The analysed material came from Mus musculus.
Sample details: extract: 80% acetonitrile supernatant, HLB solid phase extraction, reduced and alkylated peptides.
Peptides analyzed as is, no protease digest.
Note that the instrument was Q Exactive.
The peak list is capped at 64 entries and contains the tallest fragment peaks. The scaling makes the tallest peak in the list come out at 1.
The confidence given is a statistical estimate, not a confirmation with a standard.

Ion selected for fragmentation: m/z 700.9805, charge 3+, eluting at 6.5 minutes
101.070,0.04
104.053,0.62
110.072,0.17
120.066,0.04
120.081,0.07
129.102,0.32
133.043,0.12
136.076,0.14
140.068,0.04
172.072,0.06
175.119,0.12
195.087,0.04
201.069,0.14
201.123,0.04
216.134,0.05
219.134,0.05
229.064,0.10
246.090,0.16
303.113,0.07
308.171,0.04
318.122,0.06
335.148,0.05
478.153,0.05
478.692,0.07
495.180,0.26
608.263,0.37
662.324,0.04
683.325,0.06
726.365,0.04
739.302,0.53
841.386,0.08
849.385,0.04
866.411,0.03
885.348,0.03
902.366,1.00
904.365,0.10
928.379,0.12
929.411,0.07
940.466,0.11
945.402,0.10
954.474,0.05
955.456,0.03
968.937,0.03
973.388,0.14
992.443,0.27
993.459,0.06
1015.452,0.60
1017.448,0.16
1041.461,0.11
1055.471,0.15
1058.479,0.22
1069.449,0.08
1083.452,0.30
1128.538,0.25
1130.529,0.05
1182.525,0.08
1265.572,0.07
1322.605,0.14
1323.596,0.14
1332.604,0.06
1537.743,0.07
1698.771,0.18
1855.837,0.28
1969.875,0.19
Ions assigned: [(175.119, "y(1)"), (335.148, "y(2)"), (495.180, "y(3)"), (608.263, "y(4)"), (739.302, "y(5)"), (902.366, "y(6)"), (1015.452, "y(7)"), (1128.538, "y(8)"), (1322.605, "y(10)"), (1537.743, "y(12)"), (849.385, "y(13)²⁺"), (1855.837, "y(15)"), (1969.875, "y(16)"), (246.090, "b(2)"), (303.113, "b(3)"), (973.388, "b(9)"), (318.122, "y(2)-NH3"), (478.153, "y(3)-NH3"), (885.348, "y(6)-NH3"), (229.064, "b(2)-NH3"), (478.692, "b(9)-NH3²⁺"), (1069.449, "b(10)-NH3"), (1182.525, "b(11)-NH3"), (945.402, "a(9)"), (172.072, "internal NG"), (195.087, "internal GH"), (216.134, "internal SK"), (308.171, "internal GHL"), (104.053, "M immonium"), (110.072, "H immonium"), (133.043, "C(cam) immonium"), (136.076, "Y immonium")]
Suggested sequence: MNGTC[+57.0215]SKGHLLYMLC[+57.0215]C[+57.0215]R
P(correct): 99%
Calculated mass: 2099.9195 Da
Precursor error: +0.1 ppm
Backbone bonds with an ion: 14 of 16
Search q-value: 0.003
Organism: Mus musculus